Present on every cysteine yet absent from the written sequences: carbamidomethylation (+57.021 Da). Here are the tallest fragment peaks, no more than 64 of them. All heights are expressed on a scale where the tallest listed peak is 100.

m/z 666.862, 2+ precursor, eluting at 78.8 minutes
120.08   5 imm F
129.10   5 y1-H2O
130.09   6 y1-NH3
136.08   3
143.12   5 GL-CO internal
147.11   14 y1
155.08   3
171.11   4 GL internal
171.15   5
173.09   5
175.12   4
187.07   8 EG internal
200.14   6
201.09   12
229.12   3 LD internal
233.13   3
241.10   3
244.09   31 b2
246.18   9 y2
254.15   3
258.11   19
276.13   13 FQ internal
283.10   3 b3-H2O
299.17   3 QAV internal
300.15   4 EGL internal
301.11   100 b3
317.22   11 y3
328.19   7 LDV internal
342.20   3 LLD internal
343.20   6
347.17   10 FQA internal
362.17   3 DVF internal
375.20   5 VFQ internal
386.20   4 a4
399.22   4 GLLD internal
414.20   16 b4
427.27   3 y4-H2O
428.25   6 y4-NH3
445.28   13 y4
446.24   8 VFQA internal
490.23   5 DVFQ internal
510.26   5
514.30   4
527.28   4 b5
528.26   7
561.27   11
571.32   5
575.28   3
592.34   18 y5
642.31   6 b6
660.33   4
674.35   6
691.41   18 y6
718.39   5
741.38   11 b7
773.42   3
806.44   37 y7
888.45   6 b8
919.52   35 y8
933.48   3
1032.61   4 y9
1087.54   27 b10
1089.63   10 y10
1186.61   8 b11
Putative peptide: (carb)-AEGLLDVFQAVK
Estimated probability: 99%
PTMs: carbamylation on the N-terminus; Calculated mass: 1331.7085 Da; Explained intensity: 80%; Cleavages seen: 10 of 11; Organism: Homo sapiens; Residues the ladder does not order: A1-E2

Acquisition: The material is from Homo sapiens. Recorded for this sample: clinical group: histologically normal; time: adult; material: CD4+ T cells; extract: basic reversed-phase peptide fractionation; method: basic reversed-phase fractionation, LTQ Orbitrap Elite; fraction: 13. Proteolysis was carried out with trypsin. Fragmented by HCD.